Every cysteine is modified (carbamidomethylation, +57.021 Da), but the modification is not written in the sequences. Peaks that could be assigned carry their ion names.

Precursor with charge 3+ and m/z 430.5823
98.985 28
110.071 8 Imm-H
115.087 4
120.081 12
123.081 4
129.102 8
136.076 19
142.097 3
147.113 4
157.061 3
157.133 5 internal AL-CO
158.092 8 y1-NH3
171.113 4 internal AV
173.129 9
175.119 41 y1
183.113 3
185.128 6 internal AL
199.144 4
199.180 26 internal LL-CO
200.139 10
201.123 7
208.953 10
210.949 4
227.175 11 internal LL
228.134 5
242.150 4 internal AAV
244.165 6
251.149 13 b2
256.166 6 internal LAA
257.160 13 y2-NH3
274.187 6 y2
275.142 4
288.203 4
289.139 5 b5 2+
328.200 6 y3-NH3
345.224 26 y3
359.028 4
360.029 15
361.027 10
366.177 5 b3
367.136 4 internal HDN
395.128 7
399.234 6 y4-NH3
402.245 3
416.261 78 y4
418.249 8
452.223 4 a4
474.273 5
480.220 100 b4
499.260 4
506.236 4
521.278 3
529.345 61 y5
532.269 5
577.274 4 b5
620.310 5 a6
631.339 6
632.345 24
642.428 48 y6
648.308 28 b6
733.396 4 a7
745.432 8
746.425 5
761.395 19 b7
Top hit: LHDNPALLAAVR
ID confidence: 0.99
Modifications: none; Theoretical neutral mass: 1288.7252 Da; Bonds covered: 10 of 11; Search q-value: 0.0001; Species: Mus musculus; Neutral mass: 1288.725 Da; Residues whose order the peaks leave open: L1-H2

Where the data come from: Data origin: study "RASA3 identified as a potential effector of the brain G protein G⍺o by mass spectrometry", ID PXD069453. The sample material stems from Mus musculus. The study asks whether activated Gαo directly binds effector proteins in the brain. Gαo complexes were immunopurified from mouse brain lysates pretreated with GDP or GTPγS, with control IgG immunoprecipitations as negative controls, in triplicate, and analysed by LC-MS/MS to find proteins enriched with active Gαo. Digestion of the proteins employed trypsin. Acquired on Q Exactive Plus with HCD.